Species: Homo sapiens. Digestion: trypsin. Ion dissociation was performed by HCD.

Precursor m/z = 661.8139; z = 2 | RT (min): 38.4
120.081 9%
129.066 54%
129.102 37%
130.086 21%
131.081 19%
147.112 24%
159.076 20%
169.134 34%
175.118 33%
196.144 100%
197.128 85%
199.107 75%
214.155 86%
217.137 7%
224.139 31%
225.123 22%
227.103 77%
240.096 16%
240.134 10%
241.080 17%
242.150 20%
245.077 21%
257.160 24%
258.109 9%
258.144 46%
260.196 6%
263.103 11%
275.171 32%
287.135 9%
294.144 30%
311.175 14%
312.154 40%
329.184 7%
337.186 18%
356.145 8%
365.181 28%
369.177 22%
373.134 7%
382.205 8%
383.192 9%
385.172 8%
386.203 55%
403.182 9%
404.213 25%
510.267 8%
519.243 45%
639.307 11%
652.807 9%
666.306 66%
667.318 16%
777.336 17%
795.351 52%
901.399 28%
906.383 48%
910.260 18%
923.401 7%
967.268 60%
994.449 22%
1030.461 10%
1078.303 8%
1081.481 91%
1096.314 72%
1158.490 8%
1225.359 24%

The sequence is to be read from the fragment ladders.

With m/z 661.8139 and charge 2+, the precursor has a neutral mass of 1321.613 Da.

Series: y; read from: C-terminus; start: water plus a proton (19.018):
y1 147.112: +128.094 = K
y2 275.171: +128.059 = Q
y3 404.213: +129.042 = E
y4 519.243: +115.030 = D
y5 666.306: +147.063 = F
y6 795.351: +129.045 = E
y7 923.401: +128.050 = Q
y8 994.449: +71.048 = A
y9 1081.481: +87.032 = S
Gap from the last y ion to MH+: 241.14 = a gap that may be L/I + Q (this step gives no order)

b series, read from the N-terminus, starting from a proton (1.007):
b2 242.150: +241.143 = a gap that may be L/I + Q (this step gives no order)
b3 329.184: +87.034 = S

Sequence with mass gaps: <gap 241.143>SAQEFDEQK.

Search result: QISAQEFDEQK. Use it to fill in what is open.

Gap 241.143 -> QI (241.143)
The whole peptide comes to 1321.615 Da, against 1321.613 measured.

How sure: 99%
Annotation: y1 +K (147.112), y2 +Q (275.171), y3 +E (404.213), y4 +D (519.243), y5 +F (666.306), y6 +E (795.351), y7 +Q (923.401), y8 +A (994.449), y9 +S (1081.481), b2 +QI (242.150), b3 +S (329.184), y1-H2O (129.102), y1-NH3 (130.086), y2-H2O (257.160), y2-NH3 (258.144), y3-H2O (386.203), y6-H2O (777.336), y7-NH3 (906.383), b2-H2O (224.139), b2-NH3 (225.123), b3-H2O (311.175), b3-NH3 (312.154), b4-H2O (382.205), b4-NH3 (383.192), b5-H2O (510.267), b6-H2O (639.307), b8-H2O (901.399), b9-H2O (1030.461), b10-H2O (1158.490), a2 (214.155), parent-H2O++ (652.807), internal-SA-CO (131.081), internal-SA (159.076), internal-QE-H2O (240.096), internal-DE (245.077), internal-QE (258.109), internal-FD (263.103), internal-SAQ (287.135), internal-DEQ (373.134), immonium F (120.081)